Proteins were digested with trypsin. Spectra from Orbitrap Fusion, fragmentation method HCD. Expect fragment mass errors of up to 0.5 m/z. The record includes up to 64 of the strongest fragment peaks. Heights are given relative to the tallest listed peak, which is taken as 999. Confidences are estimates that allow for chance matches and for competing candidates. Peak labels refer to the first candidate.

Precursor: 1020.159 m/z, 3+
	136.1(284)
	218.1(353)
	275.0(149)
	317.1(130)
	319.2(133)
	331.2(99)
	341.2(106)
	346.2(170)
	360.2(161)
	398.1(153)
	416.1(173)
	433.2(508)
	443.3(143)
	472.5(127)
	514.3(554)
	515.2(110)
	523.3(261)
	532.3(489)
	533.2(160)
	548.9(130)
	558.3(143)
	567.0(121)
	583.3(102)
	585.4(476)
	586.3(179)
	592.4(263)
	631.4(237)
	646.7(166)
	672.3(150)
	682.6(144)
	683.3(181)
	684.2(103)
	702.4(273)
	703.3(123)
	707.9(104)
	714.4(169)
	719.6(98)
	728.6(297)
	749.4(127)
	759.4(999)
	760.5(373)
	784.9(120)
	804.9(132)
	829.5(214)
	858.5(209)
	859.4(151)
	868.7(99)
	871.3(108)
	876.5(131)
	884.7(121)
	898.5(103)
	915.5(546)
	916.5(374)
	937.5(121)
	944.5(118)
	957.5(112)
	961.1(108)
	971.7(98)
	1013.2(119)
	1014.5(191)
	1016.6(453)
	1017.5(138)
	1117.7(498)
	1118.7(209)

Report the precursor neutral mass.
By the relation M = (m/z − 1.00728) × 3, M is 3057.455 Da.

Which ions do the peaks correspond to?
218.1 (y(2)) | 319.2 (y(3)) | 433.2 (y(4)) | 532.3 (y(5)) | 631.4 (y(6)) | 702.4 (y(7)) | 759.4 (y(8)) | 858.5 (y(9)) | 915.5 (y(10)) | 1016.6 (y(11)) | 1117.7 (y(12)) | 514.3 (b(4)) | 585.4 (b(5)) | 829.5 (b(7)) | 944.5 (b(8)) | 523.3 (b(9)^2) | 567.0 (b(10)^2) | 646.7 (b(11)^2) | 728.6 (b(12)^2) | 784.9 (b(13)^2) | 971.7 (b(17)^2) | 898.5 (y(10)-17) | 1014.5 (precursor-18^3) | 136.1 (immonium Y) | 515.2 (b(4) iso1) | 533.2 (y(5) iso1) | 586.3 (b(5) iso1) | 703.3 (y(7) iso1) | 760.5 (y(8) iso1) | 916.5 (y(10) iso1) | 1118.7 (y(12) iso1)

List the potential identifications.
IREDAPFDTSC[Carbamidomethyl]YIGC[Carbamidomethyl]GVTTGVGAVVNTAK
Chance of being right: 99%

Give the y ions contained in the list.
y2, y3, y4, y5, y6, y7, y8, y9, y10, y11 and y12.

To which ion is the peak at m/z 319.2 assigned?
Peak at m/z 319.2, assigned y(3): the last 3 residues (TAK), charge 1+.